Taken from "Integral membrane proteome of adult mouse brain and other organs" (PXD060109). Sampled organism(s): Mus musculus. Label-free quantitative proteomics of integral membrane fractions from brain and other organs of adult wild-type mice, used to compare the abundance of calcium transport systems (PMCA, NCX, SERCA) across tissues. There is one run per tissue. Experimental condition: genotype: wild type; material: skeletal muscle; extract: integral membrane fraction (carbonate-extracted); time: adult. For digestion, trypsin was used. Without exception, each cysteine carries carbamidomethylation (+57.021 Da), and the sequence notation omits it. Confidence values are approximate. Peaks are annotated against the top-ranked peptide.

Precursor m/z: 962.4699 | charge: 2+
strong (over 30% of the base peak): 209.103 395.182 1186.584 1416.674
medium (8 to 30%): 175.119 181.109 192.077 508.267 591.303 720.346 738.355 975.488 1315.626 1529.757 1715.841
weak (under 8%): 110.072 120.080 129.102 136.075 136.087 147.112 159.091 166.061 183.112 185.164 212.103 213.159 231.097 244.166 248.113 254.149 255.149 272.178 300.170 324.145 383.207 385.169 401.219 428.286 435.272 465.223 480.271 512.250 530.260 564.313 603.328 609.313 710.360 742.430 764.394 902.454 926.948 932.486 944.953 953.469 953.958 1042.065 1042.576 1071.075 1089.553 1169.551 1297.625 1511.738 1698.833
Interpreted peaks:
110.072	imm(H)
120.080	imm(F)
159.091	imm(W)
175.119	y1
181.109	a2
209.103	b2
212.103	PN internal
231.097	TE internal
272.178	WL-CO internal
300.170	WL internal
324.145	HW internal
383.207	WLT-H2O internal
395.182	b3
401.219	WLT internal
435.272	y3
480.271	a4
508.267	b4
530.260	WLTE internal
564.313	y4
591.303	b5-H2O
609.313	b5
710.360	a6
720.346	b6-H2O
738.355	b6
764.394	y6
926.948	y15 2+
953.469	precursor-H2O 2+
953.958	precursor-NH3 2+
975.488	y8
1169.551	y10-NH3
1186.584	y10
1297.625	y11-H2O
1315.626	y11
1416.674	y12
1511.738	y13-H2O
1529.757	y13
1715.841	y14
Leading candidate: AHWLTEPNPNAEELFR
Confidence: almost certain, 99%
Modifications: none
Monoisotopic mass: 1922.9275 Da
Matched intensity: 85%
Protein: Ryanodine receptor 1 (Ryr1, E9PZQ0)
Residues the ladder does not order: P7-N8, P9-N10, A11-E12, L14-F15